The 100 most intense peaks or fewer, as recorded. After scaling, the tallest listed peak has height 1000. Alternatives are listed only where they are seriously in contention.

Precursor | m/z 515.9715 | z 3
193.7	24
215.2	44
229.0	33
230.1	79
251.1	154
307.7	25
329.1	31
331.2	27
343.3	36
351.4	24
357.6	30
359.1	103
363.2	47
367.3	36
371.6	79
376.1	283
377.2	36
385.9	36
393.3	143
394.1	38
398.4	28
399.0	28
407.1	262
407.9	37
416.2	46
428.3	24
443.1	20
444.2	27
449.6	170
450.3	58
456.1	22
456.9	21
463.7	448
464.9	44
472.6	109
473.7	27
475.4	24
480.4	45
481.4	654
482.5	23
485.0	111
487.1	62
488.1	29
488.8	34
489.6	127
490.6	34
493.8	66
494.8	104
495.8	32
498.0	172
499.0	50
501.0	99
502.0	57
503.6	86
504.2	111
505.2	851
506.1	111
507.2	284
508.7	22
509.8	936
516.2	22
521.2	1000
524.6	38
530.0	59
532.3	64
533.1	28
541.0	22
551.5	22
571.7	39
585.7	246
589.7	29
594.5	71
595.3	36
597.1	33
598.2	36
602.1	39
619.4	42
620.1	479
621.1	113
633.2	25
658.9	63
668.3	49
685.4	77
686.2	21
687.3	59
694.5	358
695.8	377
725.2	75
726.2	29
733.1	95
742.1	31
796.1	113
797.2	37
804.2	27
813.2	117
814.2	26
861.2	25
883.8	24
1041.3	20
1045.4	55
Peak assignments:
376.1  y1
505.2  y2
620.1  y3
733.1  y4
861.2  y6
1045.4  y8
501.0  b2
251.1  b2++
685.4  b4
813.2  b6
407.1  b6++
463.7  b7++
521.2  b8++
585.7  b9++
359.1  y1-NH3
509.8  parent-H2O+++
377.2  y1 13C
506.1  y2 13C
621.1  y3 13C
686.2  b4 13C
814.2  b6 13C
Proposed peptide: (+229.16)-RDLAGALDEK(+229.16)
Match probability: 0.99
Mods: a TMT 6/10/11-plex tag on the N-terminus and a TMT 6/10/11-plex tag on K10 | Formula: C61[13C]8H118N16[15N]2O21 | Calculated mass: 1544.8928 Da | Precursor mass error: -0.1 ppm | Intensity explained: 51% | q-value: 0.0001 | Species: Mus musculus | Measured neutral mass: 1544.893 Da | Order not fixed by the main ion series: R1-D2, L3-A4, G5-A6

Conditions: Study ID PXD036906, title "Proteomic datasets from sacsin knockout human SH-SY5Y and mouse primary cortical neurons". Source organism: Mus musculus. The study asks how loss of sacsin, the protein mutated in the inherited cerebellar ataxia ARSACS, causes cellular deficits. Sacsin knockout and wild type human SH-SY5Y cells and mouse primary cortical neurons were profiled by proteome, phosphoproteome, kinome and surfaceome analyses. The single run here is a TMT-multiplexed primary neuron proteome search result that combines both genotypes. The protease here was trypsin. Fragmentation = CID. Expect fragment mass errors of up to 0.5 m/z.